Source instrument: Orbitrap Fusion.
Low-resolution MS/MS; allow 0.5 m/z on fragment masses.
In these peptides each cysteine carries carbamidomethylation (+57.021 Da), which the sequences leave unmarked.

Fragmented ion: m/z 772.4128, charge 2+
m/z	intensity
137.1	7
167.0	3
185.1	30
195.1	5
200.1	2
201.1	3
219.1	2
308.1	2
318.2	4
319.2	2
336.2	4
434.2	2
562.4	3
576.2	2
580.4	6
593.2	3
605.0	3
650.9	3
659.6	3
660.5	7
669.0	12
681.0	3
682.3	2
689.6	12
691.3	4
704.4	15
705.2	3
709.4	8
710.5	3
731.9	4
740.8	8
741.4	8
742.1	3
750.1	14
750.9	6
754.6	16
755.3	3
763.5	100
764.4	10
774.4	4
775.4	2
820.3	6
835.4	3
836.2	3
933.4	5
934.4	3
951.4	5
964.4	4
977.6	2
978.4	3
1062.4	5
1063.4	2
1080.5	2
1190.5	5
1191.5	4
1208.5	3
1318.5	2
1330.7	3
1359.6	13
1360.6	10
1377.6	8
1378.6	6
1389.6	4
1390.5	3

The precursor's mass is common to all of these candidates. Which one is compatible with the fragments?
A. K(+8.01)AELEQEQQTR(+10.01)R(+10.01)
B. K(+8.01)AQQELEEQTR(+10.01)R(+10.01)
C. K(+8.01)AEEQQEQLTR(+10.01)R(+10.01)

The answer is B, K(+8.01)AQQELEEQTR(+10.01)R(+10.01).

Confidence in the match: firm
Annotation: 763.5: prec-18^2, 185.1: y1, 704.4: y11^2, 1359.6: b11, 669.0: y10^2, 1360.6: b11 13C, 709.4: y5, 580.4: y4, 820.3: y6-18, 933.4: y7-18, 1190.5: y9-18, 951.4: y7, 1062.4: y8-18, 318.2: b3-18, 336.2: b3, 964.4: b8, 691.3: y5-18, 1389.6: y11-18, 167.0: y1-18, 1390.5: y11-18 13C, 835.4: b7, 562.4: y4-18, 934.4: y7-18 13C, 710.5: y5 13C, 1208.5: y9, 605.0: y9^2, 593.2: b5, 308.1: a3, 1080.5: y8, 1318.5: y10-18, 576.2: b5-17, 434.2: y3-18